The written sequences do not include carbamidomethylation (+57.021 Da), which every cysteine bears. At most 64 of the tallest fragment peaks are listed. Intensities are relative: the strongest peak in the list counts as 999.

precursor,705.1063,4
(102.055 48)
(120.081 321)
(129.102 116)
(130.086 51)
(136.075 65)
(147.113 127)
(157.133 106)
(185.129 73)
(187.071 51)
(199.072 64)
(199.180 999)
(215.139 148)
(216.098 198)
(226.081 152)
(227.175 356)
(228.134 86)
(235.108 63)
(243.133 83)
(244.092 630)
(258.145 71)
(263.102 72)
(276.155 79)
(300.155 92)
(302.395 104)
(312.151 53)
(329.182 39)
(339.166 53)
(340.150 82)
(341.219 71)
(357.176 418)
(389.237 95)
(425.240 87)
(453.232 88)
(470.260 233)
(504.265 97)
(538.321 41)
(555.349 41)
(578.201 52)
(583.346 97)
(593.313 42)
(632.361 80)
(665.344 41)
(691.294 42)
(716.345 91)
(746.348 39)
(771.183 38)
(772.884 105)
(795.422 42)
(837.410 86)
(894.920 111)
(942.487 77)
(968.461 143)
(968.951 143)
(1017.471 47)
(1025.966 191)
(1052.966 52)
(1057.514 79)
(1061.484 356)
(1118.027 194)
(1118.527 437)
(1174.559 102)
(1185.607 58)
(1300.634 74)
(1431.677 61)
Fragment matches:
y1+ 147.11
y2+ 276.16
y3+ 389.24
y4+ 504.27
y5+ 632.36
y6+ 795.42
y7+ 942.49
y8+ 1057.51
y9+ 1185.61
y9++ 593.31
y10+ 1300.63
y11+ 1431.68
y11++ 716.35
y12++ 772.88
y13++ 837.41
y14++ 894.92
y15++ 968.46
y16++ 1025.97
y17++ 1061.48
y18++ 1118.03
y19++ 1174.56
b2+ 227.18
b3+ 341.22
b4+ 470.26
b5+ 583.35
y1-H2O+ 129.10
y1-NH3+ 130.09
y2-H2O+ 258.15
y17-NH3++ 1052.97
b4-NH3+ 453.23
a2+ 199.18
a5+ 555.35
internal IA-CO 157.13
internal IA 185.13
internal AD 187.07
internal EI-CO 215.14
internal NE-CO 216.10
internal NE-H2O 226.08
internal LN 228.13
internal DF-CO 235.11
internal EI 243.13
internal NE 244.09
internal DF 263.10
internal IAD 300.16
internal LNE-H2O 339.17
internal LNE 357.18
imm(E) 102.06
imm(F) 120.08
imm(Y) 136.08
y15++ isotope 968.95
y18++ isotope 1118.53
Likeliest peptide: LLNEIIADFDELMDKDFYKDLEK (almost certain, 99%)
Mods: none
Elemental formula: C128H197N27O42S
Calculated mass: 2816.3830 Da
Intensity explained: 91%
Backbone bonds with an ion: 21 of 22

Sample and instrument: Organisms in this study: Mus musculus and Rattus norvegicus. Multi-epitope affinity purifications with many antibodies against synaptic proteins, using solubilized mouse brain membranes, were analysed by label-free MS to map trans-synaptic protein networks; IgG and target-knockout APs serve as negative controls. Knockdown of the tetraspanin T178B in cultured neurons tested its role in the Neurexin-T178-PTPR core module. Sample details: material: brain membrane fraction; treatment: none (input membranes); method: Q Exactive HF-X, HCD top25. Digestion enzyme: trypsin. Method used for fragmentation: HCD.